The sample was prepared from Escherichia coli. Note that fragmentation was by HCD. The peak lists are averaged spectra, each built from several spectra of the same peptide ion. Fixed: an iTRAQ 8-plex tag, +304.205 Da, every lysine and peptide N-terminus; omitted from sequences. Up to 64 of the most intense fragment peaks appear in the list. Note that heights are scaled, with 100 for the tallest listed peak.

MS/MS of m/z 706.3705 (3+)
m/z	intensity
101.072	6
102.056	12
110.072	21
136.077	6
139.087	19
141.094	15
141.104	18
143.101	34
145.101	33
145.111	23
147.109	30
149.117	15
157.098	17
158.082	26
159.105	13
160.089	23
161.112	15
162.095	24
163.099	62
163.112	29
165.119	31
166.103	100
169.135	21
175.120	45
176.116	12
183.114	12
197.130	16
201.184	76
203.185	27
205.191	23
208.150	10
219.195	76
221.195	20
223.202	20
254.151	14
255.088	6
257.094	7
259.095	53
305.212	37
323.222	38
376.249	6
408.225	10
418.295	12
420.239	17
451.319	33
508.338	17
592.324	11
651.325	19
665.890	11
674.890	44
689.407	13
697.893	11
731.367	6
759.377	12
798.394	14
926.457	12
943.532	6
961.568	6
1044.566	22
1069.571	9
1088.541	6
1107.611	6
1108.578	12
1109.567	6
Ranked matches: {"DSSGFQTEPVAADGK": "90%"}
PTMs: only the fixed ones; Calculated monoisotopic mass: 2116.0898 Da; Explained intensity: 12%; Order not shown by the fragments: S2-G4, T7-E8, P9-D13
Ion assignments:
101.072	6	Q immonium
102.056	12	E immonium
110.072	21	?
136.077	6	?
139.087	19	?
141.094	15	?
141.104	18	?
143.101	34	?
145.101	33	?
145.111	23	?
147.109	30	?
149.117	15	?
157.098	17	?
158.082	26	?
159.105	13	?
160.089	23	?
161.112	15	?
162.095	24	?
163.099	62	?
163.112	29	?
165.119	31	?
166.103	100	?
169.135	21	?
175.120	45	?
176.116	12	?
183.114	12	?
197.130	16	?
201.184	76	?
203.185	27	?
205.191	23	?
208.150	10	?
219.195	76	?
221.195	20	?
223.202	20	?
254.151	14	?
255.088	6	?
257.094	7	?
259.095	53	?
305.212	37	intact tag
323.222	38	?
376.249	6	?
408.225	10	?
418.295	12	?
420.239	17	b(1)
451.319	33	y(1)
508.338	17	y(2)
592.324	11	?
651.325	19	b(4)
665.890	11	?
674.890	44	?
689.407	13	?
697.893	11	?
731.367	6	?
759.377	12	?
798.394	14	b(5)
926.457	12	b(6)
943.532	6	?
961.568	6	y(7)
1044.566	22	?
1069.571	9	?
1088.541	6	?
1107.611	6	?
1108.578	12	?
1109.567	6	?